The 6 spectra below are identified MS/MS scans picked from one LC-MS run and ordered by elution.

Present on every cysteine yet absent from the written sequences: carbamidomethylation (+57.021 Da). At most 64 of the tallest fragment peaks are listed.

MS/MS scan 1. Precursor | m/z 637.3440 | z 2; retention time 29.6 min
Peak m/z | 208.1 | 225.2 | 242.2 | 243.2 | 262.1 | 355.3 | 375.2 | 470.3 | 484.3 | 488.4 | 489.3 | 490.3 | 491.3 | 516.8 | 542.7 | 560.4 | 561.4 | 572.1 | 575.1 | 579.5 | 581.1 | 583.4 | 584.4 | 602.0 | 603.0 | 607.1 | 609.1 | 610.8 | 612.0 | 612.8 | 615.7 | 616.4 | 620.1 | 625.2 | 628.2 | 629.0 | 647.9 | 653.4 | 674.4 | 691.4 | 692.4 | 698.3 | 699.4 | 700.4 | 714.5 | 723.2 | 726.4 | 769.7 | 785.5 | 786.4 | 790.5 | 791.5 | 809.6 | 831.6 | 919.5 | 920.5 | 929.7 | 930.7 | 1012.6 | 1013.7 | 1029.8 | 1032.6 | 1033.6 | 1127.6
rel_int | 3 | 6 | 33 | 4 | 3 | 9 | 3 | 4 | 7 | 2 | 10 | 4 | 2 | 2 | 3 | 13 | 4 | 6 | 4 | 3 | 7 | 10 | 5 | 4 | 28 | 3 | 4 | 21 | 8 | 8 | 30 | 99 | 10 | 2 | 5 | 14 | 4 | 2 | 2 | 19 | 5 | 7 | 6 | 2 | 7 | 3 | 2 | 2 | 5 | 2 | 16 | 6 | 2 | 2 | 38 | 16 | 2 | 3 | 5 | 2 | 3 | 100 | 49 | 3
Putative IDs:
1) IQIEVMANLDK	99%
Elemental formula: C55H96N14O18S
Neutral mass: 1272.673 Da
Annotated peaks: 225.2 -> b2-NH3, 242.2 -> b2, 262.1 -> y2, 355.3 -> b3, 375.2 -> y3, 484.3 -> b4, 489.3 -> y4, 490.3 -> y4 isotope, 560.4 -> y5, 561.4 -> y5 isotope, 583.4 -> b5, 674.4 -> y6-NH3, 691.4 -> y6, 692.4 -> y6 isotope, 714.5 -> b6, 785.5 -> b7, 786.4 -> b7 isotope, 790.5 -> y7, 791.5 -> y7 isotope, 919.5 -> y8, 920.5 -> y8 isotope, 1012.6 -> b9, 1013.7 -> b9 isotope, 1032.6 -> y9, 1033.6 -> y9 isotope, 1127.6 -> b10

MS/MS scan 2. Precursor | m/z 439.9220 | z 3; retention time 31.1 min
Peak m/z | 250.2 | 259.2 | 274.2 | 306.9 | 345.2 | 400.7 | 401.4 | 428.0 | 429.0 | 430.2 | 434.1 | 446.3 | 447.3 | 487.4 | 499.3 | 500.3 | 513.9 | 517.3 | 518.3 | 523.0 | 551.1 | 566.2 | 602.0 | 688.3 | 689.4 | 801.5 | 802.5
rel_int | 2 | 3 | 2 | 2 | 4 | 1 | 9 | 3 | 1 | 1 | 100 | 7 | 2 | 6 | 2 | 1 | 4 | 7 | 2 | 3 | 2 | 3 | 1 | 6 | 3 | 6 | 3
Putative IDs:
1) TPGVVYAIATAVR	90%
Elemental formula: C60H100N16O17
Neutral mass: 1316.744 Da
Annotated peaks: 259.2 -> y5++, 274.2 -> y2, 306.9 -> y6-H2O++, 401.4 -> b8++, 434.1 -> precursor-H2O+++, 446.3 -> y4, 447.3 -> y4 isotope, 487.4 -> b10++, 513.9 -> b11-H2O++, 517.3 -> y5, 518.3 -> y5 isotope, 688.3 -> b7, 689.4 -> b7 isotope, 801.5 -> b8, 802.5 -> b8 isotope

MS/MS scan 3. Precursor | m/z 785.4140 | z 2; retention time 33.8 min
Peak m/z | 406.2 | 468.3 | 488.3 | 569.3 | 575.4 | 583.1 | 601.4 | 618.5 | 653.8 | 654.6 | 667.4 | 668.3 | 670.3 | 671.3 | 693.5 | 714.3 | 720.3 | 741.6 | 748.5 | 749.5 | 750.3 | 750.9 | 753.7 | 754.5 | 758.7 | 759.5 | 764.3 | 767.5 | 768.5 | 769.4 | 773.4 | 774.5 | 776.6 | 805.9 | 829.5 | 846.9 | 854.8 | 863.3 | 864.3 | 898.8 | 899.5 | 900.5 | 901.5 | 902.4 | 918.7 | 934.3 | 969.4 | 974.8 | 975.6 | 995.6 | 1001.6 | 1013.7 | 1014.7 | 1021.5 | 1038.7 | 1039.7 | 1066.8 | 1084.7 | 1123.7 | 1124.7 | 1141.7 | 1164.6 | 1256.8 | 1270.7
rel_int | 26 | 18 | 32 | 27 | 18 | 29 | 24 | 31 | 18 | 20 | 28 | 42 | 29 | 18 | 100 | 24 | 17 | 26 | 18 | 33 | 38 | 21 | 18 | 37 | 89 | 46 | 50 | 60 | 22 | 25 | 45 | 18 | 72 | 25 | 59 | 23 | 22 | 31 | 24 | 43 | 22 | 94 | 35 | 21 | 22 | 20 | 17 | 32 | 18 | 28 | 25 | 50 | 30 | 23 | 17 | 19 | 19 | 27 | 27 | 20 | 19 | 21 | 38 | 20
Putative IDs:
1) ALDFGADIVVYSATK	99%
Elemental formula: C72H112N16O23
Neutral mass: 1568.813 Da
Annotated peaks: 406.2 -> y4, 569.3 -> y5, 575.4 -> b6, 668.3 -> y6, 693.5 -> y13++, 767.5 -> y7, 768.5 -> y7 isotope, 776.6 -> precursor-H2O++, 995.6 -> y9, 1001.6 -> b10, 1066.8 -> y10, 1123.7 -> y11, 1124.7 -> y11 isotope, 1164.6 -> b11, 1270.7 -> y12

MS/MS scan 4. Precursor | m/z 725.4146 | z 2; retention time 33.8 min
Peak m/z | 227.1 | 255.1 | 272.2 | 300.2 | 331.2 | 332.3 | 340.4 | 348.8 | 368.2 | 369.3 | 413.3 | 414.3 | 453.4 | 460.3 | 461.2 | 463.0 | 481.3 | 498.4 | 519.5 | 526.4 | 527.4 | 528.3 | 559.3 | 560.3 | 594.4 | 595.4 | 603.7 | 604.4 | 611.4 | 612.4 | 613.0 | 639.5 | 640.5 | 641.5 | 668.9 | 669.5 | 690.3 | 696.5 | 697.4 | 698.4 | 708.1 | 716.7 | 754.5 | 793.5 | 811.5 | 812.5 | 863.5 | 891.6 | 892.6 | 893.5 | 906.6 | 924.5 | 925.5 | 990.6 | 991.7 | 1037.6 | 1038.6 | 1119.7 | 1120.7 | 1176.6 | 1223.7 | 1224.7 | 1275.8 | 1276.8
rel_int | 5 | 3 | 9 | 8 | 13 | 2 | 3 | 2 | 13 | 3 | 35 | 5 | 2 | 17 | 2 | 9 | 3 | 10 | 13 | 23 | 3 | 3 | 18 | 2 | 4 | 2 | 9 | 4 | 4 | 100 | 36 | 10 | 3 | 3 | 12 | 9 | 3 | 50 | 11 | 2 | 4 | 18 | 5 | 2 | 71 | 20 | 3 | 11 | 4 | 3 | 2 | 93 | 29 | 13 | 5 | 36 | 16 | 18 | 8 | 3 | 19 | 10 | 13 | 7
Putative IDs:
1) LLWILDHVEGVR	99%
Elemental formula: C68H108N18O17
Neutral mass: 1448.815 Da
Annotated peaks: 227.1 -> b2, 331.2 -> y3, 413.3 -> b3, 414.3 -> b3 isotope, 460.3 -> y4, 461.2 -> y4 isotope, 463.0 -> y8++, 498.4 -> a4, 519.5 -> y9++, 526.4 -> b4, 527.4 -> b4 isotope, 559.3 -> y5, 560.3 -> y5 isotope, 611.4 -> a5, 612.4 -> y10++, 639.5 -> b5, 640.5 -> b5 isotope, 668.9 -> y11++, 696.5 -> y6, 697.4 -> y6 isotope, 716.7 -> precursor-H2O++, 754.5 -> b6, 793.5 -> y7-H2O, 811.5 -> y7, 812.5 -> y7 isotope, 863.5 -> a7, 891.6 -> b7, 892.6 -> b7 isotope, 906.6 -> y8-H2O, 924.5 -> y8, 925.5 -> y8 isotope, 990.6 -> b8, 991.7 -> b8 isotope, 1037.6 -> y9, 1038.6 -> y9 isotope, 1119.7 -> b9, 1120.7 -> b9 isotope, 1176.6 -> b10, 1223.7 -> y10, 1224.7 -> y10 isotope, 1275.8 -> b11, 1276.8 -> b11 isotope

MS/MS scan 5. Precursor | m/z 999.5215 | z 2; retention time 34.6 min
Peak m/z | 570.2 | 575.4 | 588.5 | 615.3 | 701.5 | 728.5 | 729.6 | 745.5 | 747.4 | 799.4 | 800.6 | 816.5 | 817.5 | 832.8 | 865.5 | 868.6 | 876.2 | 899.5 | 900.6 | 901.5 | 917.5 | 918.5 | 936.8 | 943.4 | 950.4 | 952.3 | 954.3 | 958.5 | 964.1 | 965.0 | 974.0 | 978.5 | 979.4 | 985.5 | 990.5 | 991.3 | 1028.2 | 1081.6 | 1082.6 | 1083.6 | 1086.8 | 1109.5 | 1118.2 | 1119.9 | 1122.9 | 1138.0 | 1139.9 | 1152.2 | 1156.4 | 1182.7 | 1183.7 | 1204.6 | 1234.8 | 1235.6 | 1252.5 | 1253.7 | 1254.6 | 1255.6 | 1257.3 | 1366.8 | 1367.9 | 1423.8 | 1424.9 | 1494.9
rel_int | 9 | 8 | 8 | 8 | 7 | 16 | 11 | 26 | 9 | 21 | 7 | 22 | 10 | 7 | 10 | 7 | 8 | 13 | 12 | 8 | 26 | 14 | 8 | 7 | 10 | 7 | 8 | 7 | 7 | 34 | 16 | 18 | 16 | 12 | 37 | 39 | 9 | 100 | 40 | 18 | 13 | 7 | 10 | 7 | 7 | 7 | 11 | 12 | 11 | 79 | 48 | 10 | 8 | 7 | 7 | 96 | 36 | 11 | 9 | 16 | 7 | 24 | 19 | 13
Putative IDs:
1) YNLIAGIATPAAMSAYAATK	90%
Elemental formula: C90H144N22O27S
Neutral mass: 1997.028 Da
Annotated peaks: 575.4 -> b5, 615.3 -> b6-NH3, 728.5 -> b7-NH3, 745.5 -> b7, 799.4 -> b8-NH3, 800.6 -> b8-NH3 isotope, 816.5 -> b8, 817.5 -> b8 isotope, 899.5 -> b9-H2O, 917.5 -> b9, 918.5 -> b9 isotope, 990.5 -> precursor-H2O++, 1081.6 -> y11, 1082.6 -> y11 isotope, 1182.7 -> y12, 1183.7 -> y12 isotope, 1253.7 -> y13, 1254.6 -> y13 isotope, 1366.8 -> y14, 1367.9 -> y14 isotope, 1423.8 -> y15, 1424.9 -> y15 isotope, 1494.9 -> y16

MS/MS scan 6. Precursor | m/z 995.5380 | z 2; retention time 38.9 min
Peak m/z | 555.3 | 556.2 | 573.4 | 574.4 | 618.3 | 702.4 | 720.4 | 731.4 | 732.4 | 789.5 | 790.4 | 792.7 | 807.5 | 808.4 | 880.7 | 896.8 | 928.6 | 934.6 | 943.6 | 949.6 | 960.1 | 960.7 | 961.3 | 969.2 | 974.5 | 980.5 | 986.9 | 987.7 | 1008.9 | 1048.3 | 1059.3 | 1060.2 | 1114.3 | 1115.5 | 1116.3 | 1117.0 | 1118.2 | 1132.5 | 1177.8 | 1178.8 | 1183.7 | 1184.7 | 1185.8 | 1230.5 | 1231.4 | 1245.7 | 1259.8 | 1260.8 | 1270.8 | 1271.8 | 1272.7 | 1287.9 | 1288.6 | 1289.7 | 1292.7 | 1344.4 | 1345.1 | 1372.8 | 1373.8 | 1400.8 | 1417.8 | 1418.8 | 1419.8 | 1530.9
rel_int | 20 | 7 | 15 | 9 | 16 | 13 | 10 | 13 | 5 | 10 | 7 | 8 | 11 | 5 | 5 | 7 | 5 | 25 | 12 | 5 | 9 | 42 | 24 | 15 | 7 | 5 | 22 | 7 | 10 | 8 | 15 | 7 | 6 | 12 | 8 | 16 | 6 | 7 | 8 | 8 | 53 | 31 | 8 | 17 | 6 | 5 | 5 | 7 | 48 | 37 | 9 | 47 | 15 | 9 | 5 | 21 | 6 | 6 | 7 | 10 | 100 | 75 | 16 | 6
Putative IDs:
1) VMQTIFSPELIISDAGLR	90%
Elemental formula: C89H148N22O27S
Neutral mass: 1989.061 Da
Annotated peaks: 555.3 -> b5-H2O, 573.4 -> b5, 618.3 -> y6, 702.4 -> b6-H2O, 720.4 -> b6, 731.4 -> y7, 732.4 -> y7 isotope, 789.5 -> b7-H2O, 807.5 -> b7, 808.4 -> b7 isotope, 880.7 -> y16++, 986.9 -> precursor-H2O++, 1183.7 -> y11, 1184.7 -> y11 isotope, 1259.8 -> b11, 1270.8 -> y12, 1271.8 -> y12 isotope, 1372.8 -> b12, 1400.8 -> y13-NH3, 1417.8 -> y13, 1418.8 -> y13 isotope, 1530.9 -> y14

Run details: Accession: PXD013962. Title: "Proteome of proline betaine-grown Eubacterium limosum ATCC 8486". The sample under study is from Eubacterium limosum. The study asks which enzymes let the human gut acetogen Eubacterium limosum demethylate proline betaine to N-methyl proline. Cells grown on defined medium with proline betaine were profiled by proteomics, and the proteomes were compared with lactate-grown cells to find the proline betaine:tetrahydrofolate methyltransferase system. Protease used: trypsin. Mass spectrometer used: Orbitrap Fusion. The fragment scans are low resolution (about ±0.5 m/z).